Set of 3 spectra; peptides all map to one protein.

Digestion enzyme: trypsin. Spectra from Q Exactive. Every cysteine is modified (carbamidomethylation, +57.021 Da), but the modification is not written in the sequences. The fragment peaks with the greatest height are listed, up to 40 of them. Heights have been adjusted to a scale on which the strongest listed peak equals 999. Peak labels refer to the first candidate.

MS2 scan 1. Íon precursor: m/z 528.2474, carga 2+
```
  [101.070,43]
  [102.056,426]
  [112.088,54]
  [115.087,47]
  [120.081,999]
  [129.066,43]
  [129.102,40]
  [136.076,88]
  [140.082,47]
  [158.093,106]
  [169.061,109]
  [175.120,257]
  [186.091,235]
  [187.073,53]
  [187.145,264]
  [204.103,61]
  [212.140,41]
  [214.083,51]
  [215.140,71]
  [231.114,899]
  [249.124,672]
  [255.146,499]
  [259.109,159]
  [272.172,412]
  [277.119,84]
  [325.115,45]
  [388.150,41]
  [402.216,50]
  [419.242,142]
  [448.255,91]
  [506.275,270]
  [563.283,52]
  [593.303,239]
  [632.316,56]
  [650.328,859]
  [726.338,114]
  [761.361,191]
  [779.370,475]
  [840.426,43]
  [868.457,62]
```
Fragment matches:
- y1 +R, 175.12
- y2 +P, 272.17
- y3 +F, 419.24
- y4 +S, 506.28
- y5 +S, 593.30
- y6 +G, 650.33
- y7 +E, 779.37
- b2 +EF, 277.12
- y1-NH3, 158.09
- y2-NH3, 255.15
- y3-NH3, 402.22
- y6-H2O, 632.32
- y7-H2O, 761.36
- b2-H2O, 259.11
- b3-H2O, 388.15
- a1, 102.06
- a2, 249.12
- int EG-H2O, 169.06
- int EG, 187.07
- immonium R-NH3, 112.09
- immonium F, 120.08
Ranking:
1. EFEGSSFPR, very high, 99%

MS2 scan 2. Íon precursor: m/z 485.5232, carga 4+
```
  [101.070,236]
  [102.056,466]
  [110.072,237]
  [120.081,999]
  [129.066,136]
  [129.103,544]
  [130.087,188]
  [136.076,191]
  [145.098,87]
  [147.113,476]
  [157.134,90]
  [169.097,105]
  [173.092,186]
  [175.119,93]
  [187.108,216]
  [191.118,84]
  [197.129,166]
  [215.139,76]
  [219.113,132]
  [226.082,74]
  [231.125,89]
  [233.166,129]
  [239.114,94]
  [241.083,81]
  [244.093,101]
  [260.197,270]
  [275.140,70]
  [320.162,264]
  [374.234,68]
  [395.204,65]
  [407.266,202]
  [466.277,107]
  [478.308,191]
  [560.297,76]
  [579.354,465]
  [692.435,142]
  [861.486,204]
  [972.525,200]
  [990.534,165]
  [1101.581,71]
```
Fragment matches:
- y1 +K, 147.11
- y2 +L, 260.20
- y3 +F, 407.27
- y4 +A, 478.31
- y5 +T, 579.35
- y6 +I, 692.44
- b4, 466.28
- b7 2+ +PAL, 374.23
- b8 +N, 861.49
- b9 +E, 990.53
- b10 2+ +E, 560.30
- y1-H2O, 129.10
- y1-NH3, 130.09
- b9-H2O, 972.53
- b10-H2O, 1101.58
- int TA-CO, 145.10
- int PA, 169.10
- int TA, 173.09
- int AF-CO, 191.12
- int IT-H2O, 197.13
- int IT, 215.14
- int AF, 219.11
- int NE-H2O, 226.08
- int HT, 239.11
- int NE, 244.09
- int TAF, 320.16
- immonium Q, 101.07
- immonium E, 102.06
- immonium H, 110.07
- immonium F, 120.08
Ranking:
1. VKHTPALNEEQITAFLK, very high, 99%

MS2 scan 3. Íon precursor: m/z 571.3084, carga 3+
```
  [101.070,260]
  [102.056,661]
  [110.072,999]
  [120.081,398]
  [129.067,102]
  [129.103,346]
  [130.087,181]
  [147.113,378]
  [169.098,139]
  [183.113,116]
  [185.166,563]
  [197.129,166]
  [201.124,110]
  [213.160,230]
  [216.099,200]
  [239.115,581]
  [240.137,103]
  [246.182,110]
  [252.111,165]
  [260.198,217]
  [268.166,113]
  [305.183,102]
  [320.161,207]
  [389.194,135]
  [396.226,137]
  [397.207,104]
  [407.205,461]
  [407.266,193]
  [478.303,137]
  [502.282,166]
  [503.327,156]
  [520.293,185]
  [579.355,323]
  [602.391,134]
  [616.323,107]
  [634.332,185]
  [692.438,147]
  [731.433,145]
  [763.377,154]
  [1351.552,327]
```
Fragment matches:
- y1 +K, 147.11
- y2 +L, 260.20
- y3 +F, 407.27
- y4 +A, 478.30
- y5 +T, 579.36
- y6 +I, 692.44
- b2 +HT, 239.12
- b4 +PA, 407.21
- b5 +L, 520.29
- b6 +N, 634.33
- b7 +E, 763.38
- y1-H2O, 129.10
- y1-NH3, 130.09
- b4-H2O, 389.19
- b5-H2O, 502.28
- b6-H2O, 616.32
- int PA, 169.10
- int TAF, 320.16
- int PALN, 396.23
- immonium E, 102.06
- immonium H, 110.07
- immonium F, 120.08
Ranking:
1. HTPALNEEQITAFLK, very high, 99%

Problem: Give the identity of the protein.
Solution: DEAD box helicase DbpA/CsdA RNA-binding domain-containing protein (HMPREF9195_01777, A0AA87NLF7, Treponema medium).

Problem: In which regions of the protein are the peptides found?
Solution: VKHTPALNEEQITAFLK (2-18), HTPALNEEQITAFLK (4-18), EFEGSSFPR (59-67).

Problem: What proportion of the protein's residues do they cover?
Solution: Coverage = 26/199 residues = 13%.